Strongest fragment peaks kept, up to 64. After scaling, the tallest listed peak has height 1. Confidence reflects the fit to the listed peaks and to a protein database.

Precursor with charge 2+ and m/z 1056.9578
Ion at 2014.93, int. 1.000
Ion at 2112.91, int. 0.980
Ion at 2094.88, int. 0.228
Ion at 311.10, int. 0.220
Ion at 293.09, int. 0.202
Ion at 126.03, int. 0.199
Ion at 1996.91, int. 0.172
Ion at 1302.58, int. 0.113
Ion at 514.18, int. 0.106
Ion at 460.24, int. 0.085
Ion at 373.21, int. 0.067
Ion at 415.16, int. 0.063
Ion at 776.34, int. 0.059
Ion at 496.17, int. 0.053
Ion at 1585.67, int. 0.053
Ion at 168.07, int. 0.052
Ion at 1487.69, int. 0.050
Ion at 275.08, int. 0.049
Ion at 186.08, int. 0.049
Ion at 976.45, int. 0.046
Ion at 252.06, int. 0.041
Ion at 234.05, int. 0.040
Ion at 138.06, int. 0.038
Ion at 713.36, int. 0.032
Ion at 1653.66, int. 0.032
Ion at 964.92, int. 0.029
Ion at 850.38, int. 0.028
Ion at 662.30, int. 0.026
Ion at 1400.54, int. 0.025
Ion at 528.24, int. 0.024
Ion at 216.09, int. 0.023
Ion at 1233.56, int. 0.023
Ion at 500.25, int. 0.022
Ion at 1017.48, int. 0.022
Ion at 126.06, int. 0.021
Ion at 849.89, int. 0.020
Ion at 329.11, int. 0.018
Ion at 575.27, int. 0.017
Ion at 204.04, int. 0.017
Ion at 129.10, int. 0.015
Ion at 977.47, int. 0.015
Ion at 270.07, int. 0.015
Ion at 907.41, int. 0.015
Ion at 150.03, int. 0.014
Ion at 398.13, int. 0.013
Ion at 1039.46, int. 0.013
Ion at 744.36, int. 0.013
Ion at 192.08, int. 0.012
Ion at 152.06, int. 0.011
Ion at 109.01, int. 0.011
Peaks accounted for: y3+ +PEK (373.21); y4+ +S (460.24); y5+ +D (575.27); y6+ +S (662.30); y7+ +N (776.34); y9+ +SI (976.45); y11+ +QE (1233.56); y12+ +S(+79.97) (1400.54); y14+ +GK (1585.67); y15++ +I (849.89); y16++ +D (907.41); b4+ (415.16); b5+ +I (528.24); b7+ +GK (713.36); b15+ (1653.66); y1-H2O+ (129.10); y12-H3PO4+ (1302.58); y14-H3PO4+ (1487.69); y14-H3PO4++ (744.36); b4-NH3+ (398.13); p+ (2112.91); y15++ isotope (850.38)
Proposed peptide: ANNDIGKS(+79.97)QESINSDSPEK, probability 0.98
Theoretical neutral mass: 2111.9008 Da | Explained intensity: 40% | Bonds covered: 11 of 18 | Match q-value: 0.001 | Source protein: Kinectin-like (A0A913YVC4) | Residues: 986-1004 | Organism: Exaiptasia diaphana | Measured neutral mass: 2111.901 Da | Residues the ladder does not order: A1-N3, G6-K7, Q9-E10, S11-I12, P17-K19

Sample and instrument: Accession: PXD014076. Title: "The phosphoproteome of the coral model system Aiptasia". The sample was prepared from Exaiptasia diaphana. Sample conditions: material: whole anemones; extract: TiO2 phosphopeptide enrichment after high pH fractionation. Proteolytic enzyme: trypsin. Fragments with a clear isotope pattern were recalculated as singly charged ions.